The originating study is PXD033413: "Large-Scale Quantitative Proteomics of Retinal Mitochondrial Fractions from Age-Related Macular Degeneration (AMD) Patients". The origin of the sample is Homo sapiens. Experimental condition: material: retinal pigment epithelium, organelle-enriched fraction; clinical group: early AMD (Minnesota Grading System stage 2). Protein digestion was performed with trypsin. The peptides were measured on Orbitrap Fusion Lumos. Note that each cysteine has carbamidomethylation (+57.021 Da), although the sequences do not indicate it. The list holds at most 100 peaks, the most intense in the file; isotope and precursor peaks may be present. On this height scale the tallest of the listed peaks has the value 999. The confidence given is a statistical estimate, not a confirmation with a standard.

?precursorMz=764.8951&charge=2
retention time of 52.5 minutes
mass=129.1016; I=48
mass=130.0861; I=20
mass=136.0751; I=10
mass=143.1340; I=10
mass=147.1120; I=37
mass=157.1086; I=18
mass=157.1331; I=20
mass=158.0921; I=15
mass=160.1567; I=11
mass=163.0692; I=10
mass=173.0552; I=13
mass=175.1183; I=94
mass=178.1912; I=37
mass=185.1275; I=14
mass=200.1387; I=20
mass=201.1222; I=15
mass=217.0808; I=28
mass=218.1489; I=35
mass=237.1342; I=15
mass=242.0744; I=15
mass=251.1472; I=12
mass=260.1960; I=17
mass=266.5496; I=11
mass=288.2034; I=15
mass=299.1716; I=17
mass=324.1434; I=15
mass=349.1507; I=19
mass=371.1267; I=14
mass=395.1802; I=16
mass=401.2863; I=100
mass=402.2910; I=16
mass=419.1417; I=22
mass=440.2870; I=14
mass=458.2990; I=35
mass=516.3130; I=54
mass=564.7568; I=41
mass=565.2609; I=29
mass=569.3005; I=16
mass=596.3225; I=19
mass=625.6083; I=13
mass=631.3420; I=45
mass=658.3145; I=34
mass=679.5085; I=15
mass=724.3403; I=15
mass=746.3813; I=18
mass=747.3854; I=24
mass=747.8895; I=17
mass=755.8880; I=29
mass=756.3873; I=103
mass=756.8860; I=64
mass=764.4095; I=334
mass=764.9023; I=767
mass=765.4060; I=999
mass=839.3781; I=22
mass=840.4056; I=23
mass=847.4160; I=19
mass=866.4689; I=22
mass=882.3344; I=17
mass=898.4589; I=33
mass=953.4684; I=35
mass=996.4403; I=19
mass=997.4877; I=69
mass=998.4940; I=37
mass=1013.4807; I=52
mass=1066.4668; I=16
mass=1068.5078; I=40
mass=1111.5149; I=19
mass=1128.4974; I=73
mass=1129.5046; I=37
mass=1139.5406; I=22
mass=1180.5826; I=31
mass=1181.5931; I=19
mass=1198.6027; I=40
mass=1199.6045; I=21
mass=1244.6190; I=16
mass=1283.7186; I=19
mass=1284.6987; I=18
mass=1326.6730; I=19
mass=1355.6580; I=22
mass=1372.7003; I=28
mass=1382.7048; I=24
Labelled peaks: 175.1183 y1, 288.2034 y2, 401.2863 y3, 516.3130 y4, 631.3420 y5, 746.3813 y6, 847.4160 y7, 1244.6190 y10, 1372.7003 y11, 569.3005 b4, 898.4589 b7, 1013.4807 b8, 1128.4974 b9, 564.7568 b9 2+, 157.1086 y1-H2O, 158.0921 y1-NH3, 1355.6580 y11-NH3, 996.4403 b8-NH3, 755.8880 precursor-H2O 2+, 756.3873 precursor-NH3 2+, 764.9023 precursor 2+, 217.0808 int(TD), 402.2910 y3 13C, 565.2609 b9 2+ 13C, 756.8860 precursor-NH3 2+ 13C, 765.4060 precursor 2+ 13C, 1129.5046 b9 13C
Interpretation: RQFHLTDDDLLR
Confidence: 99%
Modified residues: none; Formula: C66H105N21O21; Calculated monoisotopic mass: 1527.7794 Da; Precursor mass error: -2.4 ppm; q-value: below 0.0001; Observed mass: 1527.776 Da; Stretches of unproven order: F3-H4